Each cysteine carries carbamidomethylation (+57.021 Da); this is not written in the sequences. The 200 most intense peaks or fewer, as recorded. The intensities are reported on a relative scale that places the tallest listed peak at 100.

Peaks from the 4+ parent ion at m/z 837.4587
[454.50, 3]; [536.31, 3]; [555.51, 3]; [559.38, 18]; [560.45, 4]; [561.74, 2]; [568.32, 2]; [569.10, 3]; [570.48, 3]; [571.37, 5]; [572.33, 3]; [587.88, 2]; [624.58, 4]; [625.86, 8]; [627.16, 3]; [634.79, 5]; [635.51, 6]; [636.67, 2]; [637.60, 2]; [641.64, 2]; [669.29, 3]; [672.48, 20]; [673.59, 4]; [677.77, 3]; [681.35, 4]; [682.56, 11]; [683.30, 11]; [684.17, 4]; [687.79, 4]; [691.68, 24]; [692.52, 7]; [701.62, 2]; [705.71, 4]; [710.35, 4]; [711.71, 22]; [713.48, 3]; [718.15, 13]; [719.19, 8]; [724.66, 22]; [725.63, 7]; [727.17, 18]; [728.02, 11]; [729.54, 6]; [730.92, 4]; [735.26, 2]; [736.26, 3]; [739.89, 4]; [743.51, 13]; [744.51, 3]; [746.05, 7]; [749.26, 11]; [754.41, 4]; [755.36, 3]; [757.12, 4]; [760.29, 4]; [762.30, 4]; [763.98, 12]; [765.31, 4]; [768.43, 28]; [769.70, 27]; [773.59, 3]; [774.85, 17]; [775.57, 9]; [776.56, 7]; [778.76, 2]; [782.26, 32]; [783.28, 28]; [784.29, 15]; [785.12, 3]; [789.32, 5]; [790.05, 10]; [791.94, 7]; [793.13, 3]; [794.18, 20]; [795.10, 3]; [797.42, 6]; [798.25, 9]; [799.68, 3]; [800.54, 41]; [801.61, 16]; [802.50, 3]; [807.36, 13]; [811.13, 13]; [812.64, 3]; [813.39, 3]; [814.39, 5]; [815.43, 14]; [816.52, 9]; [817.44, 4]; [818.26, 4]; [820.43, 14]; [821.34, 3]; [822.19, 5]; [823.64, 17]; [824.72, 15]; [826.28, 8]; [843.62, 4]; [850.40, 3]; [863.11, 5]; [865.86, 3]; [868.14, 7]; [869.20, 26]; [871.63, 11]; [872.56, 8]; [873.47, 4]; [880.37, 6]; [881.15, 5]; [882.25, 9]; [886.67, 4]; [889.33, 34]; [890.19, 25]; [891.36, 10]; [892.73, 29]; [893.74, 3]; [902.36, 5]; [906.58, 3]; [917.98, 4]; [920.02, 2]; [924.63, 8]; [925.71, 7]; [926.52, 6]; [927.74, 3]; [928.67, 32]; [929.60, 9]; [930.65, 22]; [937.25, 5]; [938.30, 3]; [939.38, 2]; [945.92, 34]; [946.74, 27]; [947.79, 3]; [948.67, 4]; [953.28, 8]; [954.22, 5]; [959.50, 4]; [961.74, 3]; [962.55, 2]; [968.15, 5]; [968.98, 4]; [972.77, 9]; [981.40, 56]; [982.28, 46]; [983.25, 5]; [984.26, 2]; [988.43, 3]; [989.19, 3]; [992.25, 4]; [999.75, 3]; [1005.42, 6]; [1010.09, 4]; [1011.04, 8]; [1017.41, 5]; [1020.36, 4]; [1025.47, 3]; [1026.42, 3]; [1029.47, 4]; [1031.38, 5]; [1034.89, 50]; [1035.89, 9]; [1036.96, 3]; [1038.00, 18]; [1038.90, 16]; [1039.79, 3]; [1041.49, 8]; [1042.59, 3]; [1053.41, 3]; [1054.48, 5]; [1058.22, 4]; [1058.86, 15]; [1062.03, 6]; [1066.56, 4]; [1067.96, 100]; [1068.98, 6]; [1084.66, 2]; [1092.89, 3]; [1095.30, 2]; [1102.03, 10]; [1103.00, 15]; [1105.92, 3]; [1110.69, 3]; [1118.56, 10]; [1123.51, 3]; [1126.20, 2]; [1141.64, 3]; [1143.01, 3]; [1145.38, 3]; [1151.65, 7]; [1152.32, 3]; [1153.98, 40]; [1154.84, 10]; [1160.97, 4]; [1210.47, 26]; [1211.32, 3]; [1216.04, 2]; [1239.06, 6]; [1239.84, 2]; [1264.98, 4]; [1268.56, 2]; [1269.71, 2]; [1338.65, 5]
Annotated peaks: 559.38 y5, 672.48 y6, 743.51 y7, 800.54 y8, 871.63 y9, 928.67 y10, 1153.98 b24++, 1210.47 b25++, 1034.89 b33+++, 1067.96 b34+++, 683.30 b8-NH3, 1118.56 y22++ or b23++, 560.45 y5 iso1, 673.59 y6 iso1, 684.17 b8-NH3 iso1, 744.51 y7 iso1, 801.61 y8 iso1, 929.60 y10 iso1
Sequence: SSPNSVAGALAGVLRERGAAEIQAIGAGALNQAVK
Confidence in the match: high
Theoretical neutral mass: 3345.8117 Da
Precursor error: -1.8 ppm
Explained intensity: 23%
Precursor neutral mass: 3345.806 Da
Order not fixed by the main ion series: S1-A24, N31-A33

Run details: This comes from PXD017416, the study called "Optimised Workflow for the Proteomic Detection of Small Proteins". The sample was sourced from Bacillus subtilis subsp. subtilis str. 168. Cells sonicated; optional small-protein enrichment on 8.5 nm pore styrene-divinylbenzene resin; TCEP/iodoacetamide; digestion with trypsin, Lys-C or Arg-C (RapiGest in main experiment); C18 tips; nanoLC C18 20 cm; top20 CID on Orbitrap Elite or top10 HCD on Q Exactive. Sample conditions: strain: 168 trp+; material: cells (intracellular proteins); extract: Lys-C digest; method: LTQ Orbitrap Elite, CID. Cleavage enzyme: trypsin. Fragmentation method: CID. The fragment scans are low resolution (about ±0.5 m/z).